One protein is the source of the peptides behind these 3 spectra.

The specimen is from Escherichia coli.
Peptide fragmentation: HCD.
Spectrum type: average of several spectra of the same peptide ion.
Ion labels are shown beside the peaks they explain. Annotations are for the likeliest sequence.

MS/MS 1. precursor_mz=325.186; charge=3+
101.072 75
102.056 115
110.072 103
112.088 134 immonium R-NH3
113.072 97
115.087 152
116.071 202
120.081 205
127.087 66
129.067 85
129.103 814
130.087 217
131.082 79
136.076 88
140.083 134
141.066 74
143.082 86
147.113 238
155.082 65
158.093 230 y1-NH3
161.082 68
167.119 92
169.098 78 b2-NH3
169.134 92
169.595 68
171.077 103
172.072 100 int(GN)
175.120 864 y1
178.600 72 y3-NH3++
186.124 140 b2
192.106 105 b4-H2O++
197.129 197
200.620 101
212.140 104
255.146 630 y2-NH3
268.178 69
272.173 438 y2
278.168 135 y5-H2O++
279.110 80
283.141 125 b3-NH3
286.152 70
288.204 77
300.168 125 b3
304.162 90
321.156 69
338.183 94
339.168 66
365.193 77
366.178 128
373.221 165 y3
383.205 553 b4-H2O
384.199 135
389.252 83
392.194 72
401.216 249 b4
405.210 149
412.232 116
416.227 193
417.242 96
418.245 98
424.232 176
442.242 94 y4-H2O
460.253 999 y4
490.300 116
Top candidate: KGNTISTPR
Assignment confidence: near certain, 99%

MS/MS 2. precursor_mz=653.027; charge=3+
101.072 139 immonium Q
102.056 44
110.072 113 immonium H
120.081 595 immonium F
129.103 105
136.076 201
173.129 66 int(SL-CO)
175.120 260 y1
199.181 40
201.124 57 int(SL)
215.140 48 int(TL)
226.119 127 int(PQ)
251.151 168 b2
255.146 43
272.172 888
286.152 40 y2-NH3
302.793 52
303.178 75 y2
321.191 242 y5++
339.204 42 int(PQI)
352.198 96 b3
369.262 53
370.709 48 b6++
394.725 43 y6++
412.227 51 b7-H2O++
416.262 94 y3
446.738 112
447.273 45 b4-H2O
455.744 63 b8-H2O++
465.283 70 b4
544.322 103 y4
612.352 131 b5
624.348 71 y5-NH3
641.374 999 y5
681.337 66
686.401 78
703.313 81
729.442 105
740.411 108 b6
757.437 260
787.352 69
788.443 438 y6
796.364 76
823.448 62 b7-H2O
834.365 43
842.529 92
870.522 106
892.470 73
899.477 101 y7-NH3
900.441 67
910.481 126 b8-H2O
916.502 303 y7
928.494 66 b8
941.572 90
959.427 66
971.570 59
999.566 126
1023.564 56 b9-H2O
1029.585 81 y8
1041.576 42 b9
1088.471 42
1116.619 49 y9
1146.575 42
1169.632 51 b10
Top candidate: LHTLFQTSLQFPQIQR
Assignment confidence: near certain, 99%

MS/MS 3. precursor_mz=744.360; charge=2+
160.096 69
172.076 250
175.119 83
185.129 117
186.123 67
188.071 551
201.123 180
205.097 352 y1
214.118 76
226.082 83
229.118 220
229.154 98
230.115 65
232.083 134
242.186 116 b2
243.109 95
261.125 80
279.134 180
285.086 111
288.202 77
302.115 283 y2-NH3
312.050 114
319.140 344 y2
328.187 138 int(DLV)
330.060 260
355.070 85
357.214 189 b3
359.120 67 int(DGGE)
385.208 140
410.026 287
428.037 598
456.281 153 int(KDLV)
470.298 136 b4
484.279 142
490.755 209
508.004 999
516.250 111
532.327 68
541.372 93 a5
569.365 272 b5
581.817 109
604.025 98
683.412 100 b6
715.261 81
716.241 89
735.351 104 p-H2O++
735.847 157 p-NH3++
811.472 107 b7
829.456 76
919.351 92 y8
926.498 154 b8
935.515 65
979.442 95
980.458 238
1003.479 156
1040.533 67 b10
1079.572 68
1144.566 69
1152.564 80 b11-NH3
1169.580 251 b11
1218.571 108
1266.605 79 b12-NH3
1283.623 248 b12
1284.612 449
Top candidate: LKDLVNQDGGENW
Assignment confidence: near certain, 99%

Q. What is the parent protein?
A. Fumarate reductase flavoprotein subunit (frdA, P00363).

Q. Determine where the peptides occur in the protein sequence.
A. LHTLFQTSLQFPQIQR (137-152), KGNTISTPR (301-309), LKDLVNQDGGENW (437-449).

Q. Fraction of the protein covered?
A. 38 of 602 residues, which is 6%.